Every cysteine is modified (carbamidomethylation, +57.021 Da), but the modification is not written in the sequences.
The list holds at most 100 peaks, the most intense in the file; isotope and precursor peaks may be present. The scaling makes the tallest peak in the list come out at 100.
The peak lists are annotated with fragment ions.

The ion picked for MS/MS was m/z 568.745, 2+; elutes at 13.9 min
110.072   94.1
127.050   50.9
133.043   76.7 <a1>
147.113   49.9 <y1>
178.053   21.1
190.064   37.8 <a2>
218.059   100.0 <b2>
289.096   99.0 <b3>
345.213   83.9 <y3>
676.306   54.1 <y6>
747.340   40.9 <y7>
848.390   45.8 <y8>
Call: CGATACGNPTK - 99%
Modifications: only the fixed ones
Elemental formula: C43H73N15O17S2
Calculated mass: 1135.4750 Da
Explained intensity: 78%
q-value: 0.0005
Measured neutral mass: 1135.475 Da

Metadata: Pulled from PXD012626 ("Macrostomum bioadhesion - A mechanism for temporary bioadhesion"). The sample is from Macrostomum lignano. Recorded for this sample: strain: DV1; material: adhesive footprints. The protein sample was treated with trypsin for digestion. Spectra were acquired by HCD fragmentation; the instrument was Q Exactive.